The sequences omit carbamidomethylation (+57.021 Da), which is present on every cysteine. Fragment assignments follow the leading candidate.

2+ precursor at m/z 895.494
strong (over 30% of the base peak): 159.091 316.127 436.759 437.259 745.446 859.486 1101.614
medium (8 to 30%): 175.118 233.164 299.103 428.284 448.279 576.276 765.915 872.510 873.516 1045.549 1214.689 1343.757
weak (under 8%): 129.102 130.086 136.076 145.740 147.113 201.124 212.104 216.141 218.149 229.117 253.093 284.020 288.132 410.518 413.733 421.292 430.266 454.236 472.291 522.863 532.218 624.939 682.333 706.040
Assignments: {"W immonium": 159.091, "y7": 745.446, "y10": 1101.614, "y8": 859.486, "b4": 576.276, "y4": 448.279, "a2": 233.164, "y12": 1343.757, "y11": 1214.689, "b13(2+)": 765.915, "b8": 1045.549, "y1": 147.113, "y4-H2O": 430.266, "y1-NH3": 130.086, "y1-H2O": 129.102}
Best candidate: LFWEINKNPSISTLK (confidence 0.99)
Modifications: none
Calculated mass: 1788.9774 Da
Share of listed intensity explained: 39%
Bonds covered: 8 of 14
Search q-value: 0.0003
Observed mass: 1788.973 Da

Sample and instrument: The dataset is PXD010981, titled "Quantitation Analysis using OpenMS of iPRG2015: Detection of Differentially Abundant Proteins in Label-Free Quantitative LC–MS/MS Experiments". The sample analysed here came from Saccharomyces cerevisiae. The sample: strain: S288c (ATCC 204508); material: tryptic digest of whole cells with spiked-in protein digests; spike-in mixture: sample 1. The digesting enzyme was trypsin. The fragmentation method was HCD, and the measurements were made on Q Exactive.